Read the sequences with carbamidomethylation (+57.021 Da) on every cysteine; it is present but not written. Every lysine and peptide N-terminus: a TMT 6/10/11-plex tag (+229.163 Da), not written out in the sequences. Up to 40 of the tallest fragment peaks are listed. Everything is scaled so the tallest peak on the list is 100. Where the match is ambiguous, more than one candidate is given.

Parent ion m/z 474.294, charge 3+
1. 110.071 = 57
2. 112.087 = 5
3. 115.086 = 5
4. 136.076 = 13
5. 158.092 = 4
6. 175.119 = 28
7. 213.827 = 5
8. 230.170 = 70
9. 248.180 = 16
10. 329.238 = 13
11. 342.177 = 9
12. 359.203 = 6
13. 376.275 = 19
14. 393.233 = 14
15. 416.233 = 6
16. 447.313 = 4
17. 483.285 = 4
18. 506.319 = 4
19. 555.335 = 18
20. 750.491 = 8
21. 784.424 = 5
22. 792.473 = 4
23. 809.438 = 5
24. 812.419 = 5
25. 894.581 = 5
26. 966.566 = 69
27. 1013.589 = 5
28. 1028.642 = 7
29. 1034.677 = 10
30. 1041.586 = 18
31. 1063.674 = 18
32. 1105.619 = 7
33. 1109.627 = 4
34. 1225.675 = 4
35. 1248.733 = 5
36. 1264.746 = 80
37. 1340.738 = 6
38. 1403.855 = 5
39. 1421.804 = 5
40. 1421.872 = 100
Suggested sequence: YIQAKPSR
Confidence: very likely
Competing matches: nothing close
Calculated monoisotopic mass: 1419.8604 Da; Share of listed intensity explained: 24%; Bond coverage: 4 of 7; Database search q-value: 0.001; Protein's organism: Homo sapiens; Order taken from the database: Q3-K5, P6-S7
Peak annotations: intact tag 230.170; y1 175.119; b1 393.233; imm Y 136.076; y3-NH3 342.177; y7 1028.642; y3 359.203; imm R-NH3 112.087; b2 506.319; y1-NH3 158.092

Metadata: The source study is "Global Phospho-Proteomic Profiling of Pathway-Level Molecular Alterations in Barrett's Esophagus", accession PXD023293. Taxon: Homo sapiens. Pilot study mapping proteome and phosphoproteome changes in Barrett's esophagus lesions versus paired adjacent normal squamous tissue and biopsies from non-Barrett's patients. Two cohorts of ten biopsies each (discovery, deeply fractionated; validation, shallow) were TMT-multiplexed, with phosphopeptide enrichment. Enzyme used for proteolysis: trypsin. The instrument used was Q Exactive HF-X. The peak lists were processed by MaxQuant, which moves fragments of known charge to their 1+ m/z.